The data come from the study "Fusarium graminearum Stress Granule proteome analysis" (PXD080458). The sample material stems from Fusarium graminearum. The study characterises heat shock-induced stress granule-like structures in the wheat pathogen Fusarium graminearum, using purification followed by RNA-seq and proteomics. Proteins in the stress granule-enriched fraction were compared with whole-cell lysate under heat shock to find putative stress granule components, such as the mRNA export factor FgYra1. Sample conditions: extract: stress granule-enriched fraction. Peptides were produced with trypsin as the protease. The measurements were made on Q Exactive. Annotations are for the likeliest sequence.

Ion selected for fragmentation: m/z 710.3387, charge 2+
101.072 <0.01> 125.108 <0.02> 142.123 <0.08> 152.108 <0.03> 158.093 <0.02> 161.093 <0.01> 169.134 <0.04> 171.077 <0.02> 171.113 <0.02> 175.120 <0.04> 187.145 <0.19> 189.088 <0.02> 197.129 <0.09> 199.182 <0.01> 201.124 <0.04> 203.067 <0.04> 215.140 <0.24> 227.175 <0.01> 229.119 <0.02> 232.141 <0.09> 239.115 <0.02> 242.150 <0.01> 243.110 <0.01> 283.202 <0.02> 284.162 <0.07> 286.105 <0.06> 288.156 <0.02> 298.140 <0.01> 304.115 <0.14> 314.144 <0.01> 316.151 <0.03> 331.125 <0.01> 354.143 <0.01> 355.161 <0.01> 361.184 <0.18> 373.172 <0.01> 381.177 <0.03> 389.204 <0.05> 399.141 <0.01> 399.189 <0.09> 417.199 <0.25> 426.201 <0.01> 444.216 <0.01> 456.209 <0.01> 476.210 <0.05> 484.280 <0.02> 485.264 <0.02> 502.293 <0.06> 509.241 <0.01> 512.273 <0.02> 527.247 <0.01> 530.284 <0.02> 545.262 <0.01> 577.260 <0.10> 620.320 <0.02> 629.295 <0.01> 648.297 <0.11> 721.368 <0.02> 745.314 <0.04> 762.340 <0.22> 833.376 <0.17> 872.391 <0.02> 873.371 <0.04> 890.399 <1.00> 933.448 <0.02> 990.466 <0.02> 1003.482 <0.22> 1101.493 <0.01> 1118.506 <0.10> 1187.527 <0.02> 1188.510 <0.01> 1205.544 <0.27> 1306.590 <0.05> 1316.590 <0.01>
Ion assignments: 175.120 y1 +R | 232.141 y2 +G | 361.184 y3 +E | 476.210 y4 +D | 577.260 y5 +T | 648.297 y6 +A | 762.340 y7 +N | 833.376 y8 +A | 890.399 y9 +G | 1003.482 y10 +I | 1118.506 y11 +D | 1205.544 y12 +S | 1306.590 y13 +T | 215.140 b2 +LT | 417.199 b4 +SD | 530.284 b5 +I | 158.093 y1-NH3 | 745.314 y7-NH3 | 872.391 y9-H2O | 873.371 y9-NH3 | 1101.493 y11-NH3 | 1187.527 y12-H2O | 1188.510 y12-NH3 | 197.129 b2-H2O | 284.162 b3-H2O | 399.189 b4-H2O | 512.273 b5-H2O | 187.145 a2 | 389.204 a4 | 161.093 TS-CO internal | 171.077 TS-H2O internal | 171.113 IG internal | 189.088 TS internal | 201.124 DI-CO internal | 203.067 SD internal | 229.119 DI internal | 242.150 IGA internal | 243.110 GAN internal | 286.105 TSD-H2O internal | 298.140 SDI-H2O internal | 304.115 TSD internal | 314.144 GANA internal | 316.151 SDI internal | 373.172 SDIG internal
Rank 1: LTSDIGANATDEGR
Conf.: 0.99
Modified residues: none | Chemical formula: C56H94N18O25 | Monoisotopic mass: 1418.6638 Da | Cleavages seen: 13 of 13 | Protein: 3'(2'),5'-bisphosphate nucleotidase (FUG_LOCUS187954, A0A2H3FHT7) | Location: 180-193 | Protein's organism: Gibberella zeae | Precursor neutral mass: 1418.663 Da | Order not fixed by the main ion series: none